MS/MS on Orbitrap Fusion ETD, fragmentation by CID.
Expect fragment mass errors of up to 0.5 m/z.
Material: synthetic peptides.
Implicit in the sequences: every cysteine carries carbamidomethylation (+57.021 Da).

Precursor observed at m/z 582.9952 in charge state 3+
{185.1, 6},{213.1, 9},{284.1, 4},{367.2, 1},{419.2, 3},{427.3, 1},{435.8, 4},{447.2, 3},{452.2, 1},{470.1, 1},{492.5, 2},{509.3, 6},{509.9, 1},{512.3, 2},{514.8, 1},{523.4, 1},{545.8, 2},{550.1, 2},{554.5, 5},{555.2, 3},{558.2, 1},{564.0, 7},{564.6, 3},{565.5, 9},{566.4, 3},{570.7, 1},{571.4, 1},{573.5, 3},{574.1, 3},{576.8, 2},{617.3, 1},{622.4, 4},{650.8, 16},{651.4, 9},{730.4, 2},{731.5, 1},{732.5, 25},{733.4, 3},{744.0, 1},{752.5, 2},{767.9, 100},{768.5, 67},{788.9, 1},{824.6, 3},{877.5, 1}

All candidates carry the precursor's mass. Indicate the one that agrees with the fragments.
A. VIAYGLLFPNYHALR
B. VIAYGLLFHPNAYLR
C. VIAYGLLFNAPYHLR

Answer: B, VIAYGLLFHPNAYLR.

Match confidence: very high, 99%
Peak labels: 767.9 is y13^2 | 732.5 is y12^2 | 650.8 is y11^2 | 213.1 is b2 | 565.5 is y9^2 | 185.1 is a2 | 509.3 is y8^2 | 284.1 is b3 | 435.8 is y7^2 | 622.4 is y10^2 | 824.6 is y14^2 | 447.2 is b4 | 419.2 is a4 | 550.1 is y14^3